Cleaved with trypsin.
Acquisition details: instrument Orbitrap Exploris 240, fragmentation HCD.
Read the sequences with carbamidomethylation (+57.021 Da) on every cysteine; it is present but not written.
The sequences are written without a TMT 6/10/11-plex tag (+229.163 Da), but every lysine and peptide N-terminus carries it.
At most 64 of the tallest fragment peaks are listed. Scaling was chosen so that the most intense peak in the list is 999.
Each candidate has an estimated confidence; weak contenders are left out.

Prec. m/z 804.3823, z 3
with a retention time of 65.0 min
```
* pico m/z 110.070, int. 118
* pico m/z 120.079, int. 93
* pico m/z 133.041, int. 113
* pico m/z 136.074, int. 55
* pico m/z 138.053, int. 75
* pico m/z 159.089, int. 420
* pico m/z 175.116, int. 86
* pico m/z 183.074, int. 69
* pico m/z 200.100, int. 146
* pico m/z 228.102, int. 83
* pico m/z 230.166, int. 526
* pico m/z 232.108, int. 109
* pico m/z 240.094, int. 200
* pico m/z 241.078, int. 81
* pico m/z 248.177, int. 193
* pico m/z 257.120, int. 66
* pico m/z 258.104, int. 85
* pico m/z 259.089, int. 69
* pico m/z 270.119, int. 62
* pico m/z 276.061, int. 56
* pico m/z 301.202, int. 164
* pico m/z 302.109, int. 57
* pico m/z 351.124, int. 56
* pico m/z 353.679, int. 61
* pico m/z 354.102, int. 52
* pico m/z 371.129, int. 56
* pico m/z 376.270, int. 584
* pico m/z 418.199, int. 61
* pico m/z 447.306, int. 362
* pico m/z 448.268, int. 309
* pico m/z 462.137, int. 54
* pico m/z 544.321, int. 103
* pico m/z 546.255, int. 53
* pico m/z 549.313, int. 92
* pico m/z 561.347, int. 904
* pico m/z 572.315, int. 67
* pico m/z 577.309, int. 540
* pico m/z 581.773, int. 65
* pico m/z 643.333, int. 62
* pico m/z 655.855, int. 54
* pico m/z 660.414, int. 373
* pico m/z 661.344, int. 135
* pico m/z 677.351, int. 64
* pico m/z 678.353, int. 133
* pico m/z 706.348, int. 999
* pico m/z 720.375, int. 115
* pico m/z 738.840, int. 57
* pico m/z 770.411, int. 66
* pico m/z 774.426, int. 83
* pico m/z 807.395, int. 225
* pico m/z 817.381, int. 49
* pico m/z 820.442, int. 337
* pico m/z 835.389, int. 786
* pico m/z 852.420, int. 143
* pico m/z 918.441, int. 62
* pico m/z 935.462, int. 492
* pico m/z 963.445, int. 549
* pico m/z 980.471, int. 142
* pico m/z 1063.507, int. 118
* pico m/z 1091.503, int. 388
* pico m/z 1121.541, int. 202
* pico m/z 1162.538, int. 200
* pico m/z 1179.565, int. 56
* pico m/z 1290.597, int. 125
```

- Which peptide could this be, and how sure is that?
  1) AFEEEQQAQWDCVNAK - firm

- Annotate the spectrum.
    120.079 Imm-F
  133.041 Imm-C(cam)
  159.089 Imm-W
  200.100 int. QA
  230.166 cleaved tag
  240.094 int. EQ-H2O
  241.078 int. EE-H2O
  257.120 int. QQ
  258.104 int. EQ
  259.089 int. EE
  276.061 int. DC
  301.202 b1
  302.109 int. WD
  376.270 y1
  447.306 y2
  448.268 b2
  462.137 int. WDC
  544.321 y3-NH3
  549.313 a3
  561.347 y3
  577.309 b3
  660.414 y4
  678.353 a4
  706.348 b4
  807.395 a5
  817.381 b5-H2O
  820.442 y5
  835.389 b5
  918.441 y6-NH3
  935.462 y6
  963.445 b6
  1063.507 a7
  1091.503 b7
  1121.541 y7
  1162.538 b8
  1290.597 b9

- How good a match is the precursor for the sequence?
  Since the calculated m/z is 804.3949, the error works out to -15.7 ppm.

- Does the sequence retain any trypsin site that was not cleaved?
  There are none.

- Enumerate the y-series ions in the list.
  y1, y2, y3, y4, y5, y6 and y7.